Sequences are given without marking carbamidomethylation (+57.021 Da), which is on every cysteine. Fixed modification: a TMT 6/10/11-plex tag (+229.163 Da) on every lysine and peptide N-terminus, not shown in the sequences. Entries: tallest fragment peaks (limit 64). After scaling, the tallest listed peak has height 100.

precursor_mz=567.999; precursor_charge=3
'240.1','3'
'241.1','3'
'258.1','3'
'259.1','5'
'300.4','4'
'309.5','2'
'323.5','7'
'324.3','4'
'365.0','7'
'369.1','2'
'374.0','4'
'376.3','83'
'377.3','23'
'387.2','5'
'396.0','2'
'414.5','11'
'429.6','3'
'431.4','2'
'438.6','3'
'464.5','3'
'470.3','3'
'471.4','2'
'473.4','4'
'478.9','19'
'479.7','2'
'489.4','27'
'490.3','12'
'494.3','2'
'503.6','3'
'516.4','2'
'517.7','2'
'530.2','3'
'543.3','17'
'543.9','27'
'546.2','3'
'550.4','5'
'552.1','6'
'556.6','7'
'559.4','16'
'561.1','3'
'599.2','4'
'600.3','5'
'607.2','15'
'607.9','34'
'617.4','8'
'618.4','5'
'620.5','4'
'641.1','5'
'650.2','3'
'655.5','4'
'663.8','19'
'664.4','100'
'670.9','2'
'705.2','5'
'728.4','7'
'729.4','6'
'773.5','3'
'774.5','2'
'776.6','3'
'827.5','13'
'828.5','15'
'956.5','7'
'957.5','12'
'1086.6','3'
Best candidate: LQQEVEEQLK [almost certain]
Elemental formula: C69[13C]8H130N16[15N]2O24; Theoretical neutral mass: 1700.9714 Da; Matched intensity: 40%
Peak identities: 376.3: y1, 377.3: y1 isotope, 414.5: b5++, 478.9: b6++ or y6-H2O++, 489.4: y2, 543.3: b7++ or y7-H2O++, 607.2: b8++ or y8-H2O++, 617.4: y3, 663.8: b9++, 827.5: b5, 956.5: b6, 957.5: y6-NH3

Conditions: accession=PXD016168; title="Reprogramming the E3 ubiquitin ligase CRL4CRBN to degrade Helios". The origin of the sample is Homo sapiens. Experimental condition: run type: fraction series; strain: Jurkat; material: cells; health: T-cell acute lymphoblastic leukemia cell line; time: 4 hours; tmt channels: vehicle (DMSO) x3, ALV1 1 µM, ALV2 1 µM; fraction: 3. The digestion used trypsin. Run on Orbitrap Fusion Lumos, fragmented with CID. Fragments were measured at unit resolution, so match them within 0.5 m/z.